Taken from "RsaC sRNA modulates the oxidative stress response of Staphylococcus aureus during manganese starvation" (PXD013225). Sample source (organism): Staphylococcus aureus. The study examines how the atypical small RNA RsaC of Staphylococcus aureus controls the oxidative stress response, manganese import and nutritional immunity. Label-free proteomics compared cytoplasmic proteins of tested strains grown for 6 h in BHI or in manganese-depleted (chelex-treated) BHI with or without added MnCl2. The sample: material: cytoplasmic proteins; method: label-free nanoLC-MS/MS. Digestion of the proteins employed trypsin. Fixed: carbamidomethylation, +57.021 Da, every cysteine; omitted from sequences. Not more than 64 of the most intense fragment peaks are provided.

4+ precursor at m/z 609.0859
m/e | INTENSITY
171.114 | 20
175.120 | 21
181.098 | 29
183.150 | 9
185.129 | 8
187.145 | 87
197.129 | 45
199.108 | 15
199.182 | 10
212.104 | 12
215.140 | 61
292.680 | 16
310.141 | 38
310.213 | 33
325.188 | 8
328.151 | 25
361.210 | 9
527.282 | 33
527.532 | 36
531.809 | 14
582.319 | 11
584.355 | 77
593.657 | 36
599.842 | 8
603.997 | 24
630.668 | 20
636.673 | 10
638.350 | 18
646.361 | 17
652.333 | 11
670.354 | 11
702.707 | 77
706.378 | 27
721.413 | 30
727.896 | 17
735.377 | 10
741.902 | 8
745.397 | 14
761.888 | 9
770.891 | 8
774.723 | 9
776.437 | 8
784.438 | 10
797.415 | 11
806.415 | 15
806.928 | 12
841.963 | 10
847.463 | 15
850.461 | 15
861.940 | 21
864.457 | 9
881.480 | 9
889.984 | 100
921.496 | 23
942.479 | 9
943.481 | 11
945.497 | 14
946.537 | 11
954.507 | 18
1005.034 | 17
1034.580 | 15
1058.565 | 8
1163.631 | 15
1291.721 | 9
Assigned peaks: 175.120 (y1), 584.355 (y5), 292.680 (y5^2), 721.413 (y6), 361.210 (y6^2), 850.461 (y7), 921.496 (y8), 1034.580 (y9), 1163.631 (y10), 582.319 (y10^2), 1291.721 (y11), 646.361 (y11^2), 727.896 (y12^2), 784.438 (y13^2), 889.984 (y15^2), 593.657 (y15^3), 954.507 (y16^2), 636.673 (y16^3), 1005.034 (y17^2), 670.354 (y17^3), 702.707 (y18^3), 527.282 (y18^4), 215.140 (b2), 881.480 (y15-NH3^2), 945.497 (y16-H2O^2), 197.129 (b2-H2O), 310.213 (b3-H2O), 187.145 (a2), 171.114 (internal-PT-CO), 181.098 (internal-PT-H2O), 185.129 (internal-LA), 199.108 (internal-PT), 212.104 (internal-PN), 310.141 (internal-PTE-H2O), 325.188 (internal-PNL), 328.151 (internal-PTE), 652.333 (internal-PTEPNL), 527.532 (y18^4 M+1)
Hits:
* LTIPTEPNLYKELAEHPNVVR	99%
Chemical formula: C110H177N29O33
Theoretical neutral mass: 2432.3064 Da
Precursor mass error: +3.3 ppm
Share of listed intensity explained: 76%
Bonds covered: 15 of 20
Protein match: Fructose-bisphosphate aldolase class 1 (fda, P67472)
Location: 213-233
Taxon: Staphylococcus aureus
Order not fixed by the main ion series: L1-T2, P7-N8, P17-V20